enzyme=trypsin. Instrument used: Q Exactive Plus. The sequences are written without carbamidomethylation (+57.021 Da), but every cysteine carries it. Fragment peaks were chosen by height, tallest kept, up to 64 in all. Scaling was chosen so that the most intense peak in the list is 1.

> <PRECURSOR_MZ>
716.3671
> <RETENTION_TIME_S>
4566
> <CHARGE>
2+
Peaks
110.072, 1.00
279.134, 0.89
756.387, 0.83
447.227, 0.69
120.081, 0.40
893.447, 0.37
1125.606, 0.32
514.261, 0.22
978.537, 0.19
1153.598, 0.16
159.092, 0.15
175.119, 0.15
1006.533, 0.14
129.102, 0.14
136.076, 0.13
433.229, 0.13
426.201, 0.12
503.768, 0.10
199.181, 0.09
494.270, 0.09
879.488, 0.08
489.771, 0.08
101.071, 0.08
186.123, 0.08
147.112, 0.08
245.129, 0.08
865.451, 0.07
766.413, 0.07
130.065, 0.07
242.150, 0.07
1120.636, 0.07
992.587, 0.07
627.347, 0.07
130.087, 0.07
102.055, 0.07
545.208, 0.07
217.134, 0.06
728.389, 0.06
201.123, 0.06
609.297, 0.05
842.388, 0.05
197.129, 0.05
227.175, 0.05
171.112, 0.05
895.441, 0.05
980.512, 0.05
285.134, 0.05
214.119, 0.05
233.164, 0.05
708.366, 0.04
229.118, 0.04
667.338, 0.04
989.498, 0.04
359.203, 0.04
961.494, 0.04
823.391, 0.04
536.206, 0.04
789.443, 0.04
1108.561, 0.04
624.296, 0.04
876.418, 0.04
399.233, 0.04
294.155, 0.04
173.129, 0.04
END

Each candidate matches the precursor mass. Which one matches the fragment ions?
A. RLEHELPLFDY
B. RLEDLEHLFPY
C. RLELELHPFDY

The answer is B. Looking at matched b and y ions, we get 1 for A, 11 for B and 1 for C.

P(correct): 99%
Peaks accounted for: y2 (279.134), y3 (426.201), b3 (399.233), b4 (514.261), b5 (627.347), b6 (756.387), b7 (893.447), b7++ (447.227), b8 (1006.533), b8++ (503.768), b9 (1153.598), b7-NH3 (876.418), b8-NH3 (989.498), a6 (728.389), a7 (865.451), a8 (978.537), a9 (1125.606), int DL-CO (201.123), int FP-CO (217.134), int DL (229.118), int FP (245.129), imm E (102.055), imm H (110.072), imm F (120.081), imm Y (136.076)